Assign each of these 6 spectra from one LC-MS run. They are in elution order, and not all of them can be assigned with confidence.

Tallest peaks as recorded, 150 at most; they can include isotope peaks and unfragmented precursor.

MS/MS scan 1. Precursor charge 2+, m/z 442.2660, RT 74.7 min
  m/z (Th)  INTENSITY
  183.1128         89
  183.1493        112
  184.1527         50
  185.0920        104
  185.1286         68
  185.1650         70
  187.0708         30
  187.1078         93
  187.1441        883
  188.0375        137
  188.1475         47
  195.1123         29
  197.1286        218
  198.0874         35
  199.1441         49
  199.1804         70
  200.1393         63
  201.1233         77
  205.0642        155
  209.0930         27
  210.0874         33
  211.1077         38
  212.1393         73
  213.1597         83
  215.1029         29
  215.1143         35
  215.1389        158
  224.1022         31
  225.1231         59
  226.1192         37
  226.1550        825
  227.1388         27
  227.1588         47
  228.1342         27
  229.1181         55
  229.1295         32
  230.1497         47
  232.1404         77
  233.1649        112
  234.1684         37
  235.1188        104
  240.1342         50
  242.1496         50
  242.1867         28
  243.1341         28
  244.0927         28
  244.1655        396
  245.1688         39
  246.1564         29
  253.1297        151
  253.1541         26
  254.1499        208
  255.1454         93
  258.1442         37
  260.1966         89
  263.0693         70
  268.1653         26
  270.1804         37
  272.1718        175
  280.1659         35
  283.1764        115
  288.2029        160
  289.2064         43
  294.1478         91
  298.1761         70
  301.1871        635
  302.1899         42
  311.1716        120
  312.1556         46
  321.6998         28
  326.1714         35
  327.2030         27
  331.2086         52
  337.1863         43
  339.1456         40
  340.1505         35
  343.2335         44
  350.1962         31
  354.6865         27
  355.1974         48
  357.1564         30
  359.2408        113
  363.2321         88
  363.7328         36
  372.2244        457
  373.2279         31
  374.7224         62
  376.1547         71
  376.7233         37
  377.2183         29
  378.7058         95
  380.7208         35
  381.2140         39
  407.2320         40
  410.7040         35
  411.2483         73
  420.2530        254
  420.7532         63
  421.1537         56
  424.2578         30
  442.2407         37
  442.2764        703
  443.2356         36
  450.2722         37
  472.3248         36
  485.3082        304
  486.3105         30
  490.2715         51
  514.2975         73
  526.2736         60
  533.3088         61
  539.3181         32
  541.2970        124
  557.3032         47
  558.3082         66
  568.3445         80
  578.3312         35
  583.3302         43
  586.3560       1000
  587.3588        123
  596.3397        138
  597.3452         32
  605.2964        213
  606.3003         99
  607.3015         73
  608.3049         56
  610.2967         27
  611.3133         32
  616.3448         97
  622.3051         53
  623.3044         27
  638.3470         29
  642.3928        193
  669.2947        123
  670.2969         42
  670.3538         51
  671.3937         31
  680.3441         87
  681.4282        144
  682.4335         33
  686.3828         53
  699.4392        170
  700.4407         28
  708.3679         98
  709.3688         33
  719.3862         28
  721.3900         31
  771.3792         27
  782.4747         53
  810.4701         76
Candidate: TT[Dehydrated]LTLAGPK (prob. 65%); or T[Dehydrated]TLTLAGPK (prob. 25%)
Protein match: DNA-directed RNA polymerase subunit alpha (rpoA, Q8KAJ8)
Assigned peaks (first sequence):
* 185.0920 = b2
* 226.1192 = internal-AGP
* 226.1550 = y2-18
* 227.1388 = y2-17
* 227.1588 = y2-18 iso1
* 242.1496 = internal-LAG
* 244.1655 = y2
* 245.1688 = y2 iso1
* 270.1804 = a3
* 280.1659 = b3-18
* 283.1764 = y3-18
* 298.1761 = b3
* 301.1871 = y3
* 302.1899 = y3 iso1
* 355.1974 = y4-17
* 372.2244 = y4
* 373.2279 = y4 iso1
* 381.2140 = b4-18
* 485.3082 = y5
* 486.3105 = y5 iso1
* 568.3445 = y6-18
* 586.3560 = y6
* 587.3588 = y6 iso1
* 681.4282 = y7-18
* 682.4335 = y7-18 iso1
* 699.4392 = y7
* 700.4407 = y7 iso1
* 782.4747 = y8

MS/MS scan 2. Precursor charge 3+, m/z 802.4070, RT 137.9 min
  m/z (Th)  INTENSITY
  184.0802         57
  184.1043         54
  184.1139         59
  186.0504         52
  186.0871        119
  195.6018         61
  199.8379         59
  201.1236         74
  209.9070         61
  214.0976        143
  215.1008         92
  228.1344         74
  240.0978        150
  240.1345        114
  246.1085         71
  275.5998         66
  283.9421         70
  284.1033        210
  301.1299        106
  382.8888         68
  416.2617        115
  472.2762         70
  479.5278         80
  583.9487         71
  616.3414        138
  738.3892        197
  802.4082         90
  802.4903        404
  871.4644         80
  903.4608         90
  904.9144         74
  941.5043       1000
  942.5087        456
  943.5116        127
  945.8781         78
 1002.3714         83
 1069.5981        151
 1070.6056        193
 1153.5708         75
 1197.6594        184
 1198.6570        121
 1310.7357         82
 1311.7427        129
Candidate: WNANISM[Oxidation]NFLQKPEVAELAGR isolated at M+1 (prob. 85%)
Theoretical neutral mass: 2403.2005 Da
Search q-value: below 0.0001
Protein match: Bacteriochlorophyllide d C-12(1)-methyltransferase (bchR, Q8KCU0)
Residues the ladder does not order: W1-N2, A3-I5, S6-F9, P13-V15, A16-E17, L18-R21
Assigned peaks:
* 186.0871 = internal-NA
* 201.1236 = internal-IS
* 228.1344 = internal-NI
* 284.1033 = b2-17
* 301.1299 = b2
* 416.2617 = y4
* 616.3414 = y6
* 871.4644 = y16-64(2+)
* 903.4608 = y16(2+)
* 941.5043 = y9
* 942.5087 = y9 iso1
* 943.5116 = y9 iso2
* 1069.5981 = y10
* 1070.6056 = y10 iso1
* 1197.6594 = y11
* 1198.6570 = y11 iso1
* 1310.7357 = y12
* 1311.7427 = y12 iso1

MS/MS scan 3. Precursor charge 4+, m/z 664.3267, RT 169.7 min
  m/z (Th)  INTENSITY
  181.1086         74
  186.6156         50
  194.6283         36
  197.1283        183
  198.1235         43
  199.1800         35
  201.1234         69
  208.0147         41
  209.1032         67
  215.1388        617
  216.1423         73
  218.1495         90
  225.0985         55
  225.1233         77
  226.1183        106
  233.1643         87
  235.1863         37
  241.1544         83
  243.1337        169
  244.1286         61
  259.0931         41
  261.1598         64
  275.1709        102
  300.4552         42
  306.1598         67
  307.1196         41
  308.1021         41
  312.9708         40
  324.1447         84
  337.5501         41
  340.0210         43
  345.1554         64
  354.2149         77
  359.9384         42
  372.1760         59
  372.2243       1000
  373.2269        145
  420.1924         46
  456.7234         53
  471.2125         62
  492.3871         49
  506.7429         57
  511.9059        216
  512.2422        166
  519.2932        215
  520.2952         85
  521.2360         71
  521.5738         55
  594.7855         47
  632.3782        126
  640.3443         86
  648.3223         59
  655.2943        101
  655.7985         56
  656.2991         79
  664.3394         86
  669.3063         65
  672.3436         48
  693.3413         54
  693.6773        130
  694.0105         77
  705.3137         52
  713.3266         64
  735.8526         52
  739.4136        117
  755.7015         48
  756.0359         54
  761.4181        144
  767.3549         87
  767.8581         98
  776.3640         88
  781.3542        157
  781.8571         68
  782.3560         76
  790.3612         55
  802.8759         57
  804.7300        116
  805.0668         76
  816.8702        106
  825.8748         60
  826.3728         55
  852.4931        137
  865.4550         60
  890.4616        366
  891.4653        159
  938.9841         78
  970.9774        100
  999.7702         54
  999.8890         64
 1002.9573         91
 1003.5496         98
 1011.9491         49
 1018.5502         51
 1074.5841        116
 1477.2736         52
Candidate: EIFWHSSSHLM[Oxidation]AHAIEELFPGAK isolated at M+1 (prob. 95%)
Theoretical neutral mass: 2652.2795 Da
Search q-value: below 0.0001
Protein match: Threonine--tRNA ligase (thrS, Q8KAN0)
Residues the ladder does not order: E1-I2, F3-W4, S6-H13, A22-K23
Assigned peaks:
* 181.1086 = internal-AH-28
* 186.6156 = y4(2+)
* 201.1234 = y2-17
* 209.1032 = internal-AH
* 215.1388 = a2
* 216.1423 = a2 iso1
* 218.1495 = y2
* 225.0985 = internal-HS
* 225.1233 = b2-18
* 226.1183 = internal-PGA
* 233.1643 = internal-IF-28
* 243.1337 = b2
* 259.0931 = internal-EE
* 261.1598 = internal-IF
* 275.1709 = y3
* 324.1447 = internal-WH
* 354.2149 = y4-18
* 372.1760 = internal-IEE
* 372.2243 = y4
* 373.2269 = y4 iso1
* 471.2125 = internal-FWH
* 519.2932 = y5
* 520.2952 = y5 iso1
* 632.3782 = y6
* 693.3413 = y19(3+)
* 693.6773 = y19(3+) iso1
* 694.0105 = y19(3+) iso2
* 761.4181 = y7
* 781.3542 = b13-18(2+)
* 781.8571 = b13-18(2+) iso1
* 782.3560 = b13-18(2+) iso2
* 790.3612 = b13(2+)
* 816.8702 = b14-18(2+)
* 825.8748 = b14(2+)
* 826.3728 = b14(2+) iso1
* 890.4616 = y8
* 891.4653 = y8 iso1
* 938.9841 = y18-64(2+)
* 970.9774 = y18(2+)
* 1003.5496 = y9
* 1074.5841 = y10

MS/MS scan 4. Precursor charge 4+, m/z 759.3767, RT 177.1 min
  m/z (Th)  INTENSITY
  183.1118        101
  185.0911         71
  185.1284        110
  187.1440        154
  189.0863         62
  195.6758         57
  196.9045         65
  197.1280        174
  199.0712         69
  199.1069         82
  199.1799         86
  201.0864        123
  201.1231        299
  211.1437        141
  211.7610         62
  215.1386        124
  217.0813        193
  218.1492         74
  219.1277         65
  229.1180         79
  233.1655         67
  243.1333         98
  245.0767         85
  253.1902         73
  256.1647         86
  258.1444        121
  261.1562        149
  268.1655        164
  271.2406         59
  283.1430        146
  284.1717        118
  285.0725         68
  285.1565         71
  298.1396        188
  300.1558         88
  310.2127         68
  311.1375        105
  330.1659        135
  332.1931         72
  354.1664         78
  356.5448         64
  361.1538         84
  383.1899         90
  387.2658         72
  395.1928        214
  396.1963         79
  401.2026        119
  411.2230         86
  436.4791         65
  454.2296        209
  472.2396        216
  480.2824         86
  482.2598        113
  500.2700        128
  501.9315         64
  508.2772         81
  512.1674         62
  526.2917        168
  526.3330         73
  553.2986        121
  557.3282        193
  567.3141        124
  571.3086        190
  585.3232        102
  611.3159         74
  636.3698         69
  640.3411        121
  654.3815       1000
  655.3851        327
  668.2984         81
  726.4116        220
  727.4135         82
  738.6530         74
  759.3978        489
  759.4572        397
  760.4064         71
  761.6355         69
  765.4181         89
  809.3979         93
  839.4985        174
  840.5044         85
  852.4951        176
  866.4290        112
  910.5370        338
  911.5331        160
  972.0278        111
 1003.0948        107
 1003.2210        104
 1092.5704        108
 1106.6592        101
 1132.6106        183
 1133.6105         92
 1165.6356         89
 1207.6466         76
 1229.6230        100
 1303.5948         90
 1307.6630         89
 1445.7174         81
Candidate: VDTVYEQMVFAEATVAM[Oxidation]PLIAGYAYHK isolated at M+1 (prob. 30%); or VDTVYEQM[Oxidation]VFAEATVAMPLIAGYAYHK isolated at M+1 (prob. 20%)
Assigned peaks (first sequence):
* 284.1717 = y2
* 298.1396 = b3-18
* 640.3411 = y11(2+)
* 809.3979 = y7
* 1132.6106 = y10
* 1133.6105 = y10 iso1

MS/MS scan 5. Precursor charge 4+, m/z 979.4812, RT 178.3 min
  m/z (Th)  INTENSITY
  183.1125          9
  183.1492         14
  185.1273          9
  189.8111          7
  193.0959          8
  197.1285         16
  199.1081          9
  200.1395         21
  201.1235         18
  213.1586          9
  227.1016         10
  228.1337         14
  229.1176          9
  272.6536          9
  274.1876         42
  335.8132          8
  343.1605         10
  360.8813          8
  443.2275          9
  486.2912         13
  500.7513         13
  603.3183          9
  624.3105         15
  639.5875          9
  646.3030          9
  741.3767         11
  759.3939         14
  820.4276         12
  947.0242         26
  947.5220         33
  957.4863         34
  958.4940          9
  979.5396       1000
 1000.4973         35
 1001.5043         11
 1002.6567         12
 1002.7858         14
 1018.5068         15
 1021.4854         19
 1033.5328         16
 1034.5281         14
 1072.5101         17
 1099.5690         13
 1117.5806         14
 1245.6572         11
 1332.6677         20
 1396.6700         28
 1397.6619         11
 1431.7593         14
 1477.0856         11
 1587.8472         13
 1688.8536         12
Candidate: KTAETDISATVNLDGSGTSAIETGVVFLDHM[Oxidation]LTNFSR isolated at M+1 (prob. 40%); or KTAETDISATVN[Deamidated]LDGSGTSAIETGVVFLDHM[Oxidation]LTNFSR (prob. 15%)
Assigned peaks (first sequence):
* 343.1605 = internal-NLD
* 500.7513 = b10-18(2+)
* 624.3105 = y5
* 646.3030 = b6
* 741.3767 = b7-18
* 759.3939 = b7
* 820.4276 = y7-64
* 957.4863 = y8-64
* 958.4940 = y8-64 iso1
* 1000.4973 = b10-18
* 1001.5043 = b10-18 iso1
* 1018.5068 = b10
* 1021.4854 = y8
* 1033.5328 = y18(2+)
* 1072.5101 = b22-18(2+)
* 1099.5690 = b11-18
* 1117.5806 = b11
* 1332.6677 = y11-64
* 1396.6700 = y11
* 1397.6619 = y11 iso1

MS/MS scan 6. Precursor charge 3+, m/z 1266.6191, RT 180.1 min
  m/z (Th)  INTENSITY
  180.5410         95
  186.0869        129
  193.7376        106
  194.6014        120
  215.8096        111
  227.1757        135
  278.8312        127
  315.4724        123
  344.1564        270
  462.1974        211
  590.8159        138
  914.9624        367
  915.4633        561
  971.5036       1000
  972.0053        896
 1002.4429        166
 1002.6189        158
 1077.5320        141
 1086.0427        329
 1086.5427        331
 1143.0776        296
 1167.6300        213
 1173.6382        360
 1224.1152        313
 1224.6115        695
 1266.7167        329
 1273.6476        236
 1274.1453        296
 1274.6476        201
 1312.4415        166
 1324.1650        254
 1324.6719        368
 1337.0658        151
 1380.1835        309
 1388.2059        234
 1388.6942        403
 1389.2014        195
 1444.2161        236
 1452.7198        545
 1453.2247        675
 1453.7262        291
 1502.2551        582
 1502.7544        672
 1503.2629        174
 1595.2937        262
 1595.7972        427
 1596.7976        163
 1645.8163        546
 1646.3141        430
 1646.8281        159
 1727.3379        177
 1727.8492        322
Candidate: GTNAYTWVEQTVYINDIPSNELDRWLTIEAER isolated at M+1 (prob. 90%)
Theoretical neutral mass: 3795.8380 Da
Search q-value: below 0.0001
Protein match: Peptidase, M16 family (CT1548, Q8KC77)
Residues the ladder does not order: G1-A4, Y13-I14, N15-D16, P18-D23, R24-R32
Assigned peaks:
* 186.0869 = internal-NA
* 344.1564 = b4
* 914.9624 = y15(2+)
* 915.4633 = y15(2+) iso1
* 971.5036 = y16(2+)
* 972.0053 = y16(2+) iso1
* 1077.5320 = y18-17(2+)
* 1086.0427 = y18(2+)
* 1086.5427 = y18(2+) iso1
* 1173.6382 = y9
* 1224.1152 = y20(2+)
* 1224.6115 = y20(2+) iso1
* 1273.6476 = y21(2+)
* 1274.1453 = y21(2+) iso1
* 1274.6476 = y21(2+) iso2
* 1324.1650 = y22(2+)
* 1324.6719 = y22(2+) iso1
* 1388.2059 = y23(2+)
* 1444.2161 = y24-17(2+)
* 1452.7198 = y24(2+)
* 1453.2247 = y24(2+) iso1
* 1453.7262 = y24(2+) iso2
* 1502.2551 = y25(2+)
* 1502.7544 = y25(2+) iso1
* 1503.2629 = y25(2+) iso2
* 1595.2937 = y26(2+)
* 1595.7972 = y26(2+) iso1
* 1645.8163 = y27(2+)
* 1646.3141 = y27(2+) iso1
* 1646.8281 = y27(2+) iso2
* 1727.3379 = y28(2+)
* 1727.8492 = y28(2+) iso1

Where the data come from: The biological source of the sample is Chlorobaculum tepidum TLS. Sample conditions: material: whole cell lysate; time: 20 hours post incubation. The protein sample was treated with trypsin for digestion. The fragmentation method was HCD.